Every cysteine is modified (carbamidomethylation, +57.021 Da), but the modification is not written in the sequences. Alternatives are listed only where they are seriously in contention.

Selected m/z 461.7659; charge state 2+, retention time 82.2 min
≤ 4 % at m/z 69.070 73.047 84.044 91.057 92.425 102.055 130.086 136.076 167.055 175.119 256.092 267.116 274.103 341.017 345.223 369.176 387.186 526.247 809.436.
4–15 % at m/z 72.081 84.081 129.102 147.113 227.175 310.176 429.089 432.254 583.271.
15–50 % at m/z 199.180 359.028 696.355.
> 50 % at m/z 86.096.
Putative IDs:
  IIIGSEYK (prob. 99%)
Modified residues: none | Mass error: +0.1 ppm | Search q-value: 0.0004 | Measured neutral mass: 921.517 Da | Stretches of unproven order: S5-E6
Peak labels: imm. E-H2O (84.044), imm. K-NH3 (84.081), imm. L/I (86.096), imm. E (102.055), y_1-H2O (129.102), y_1-NH3 (130.086), imm. Y (136.076), y_1 (147.113), a_2 (199.180), b_2 (227.175), int. GSE-H2O (256.092), int. GSE (274.103), y_2 (310.176), int. IGSE (387.186), y_4 (526.247), y_5 (583.271), y_6 (696.355), y_7 (809.436)

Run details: Conditions of this sample: organism: Helicobacter pylori. The enzyme used for digestion was trypsin.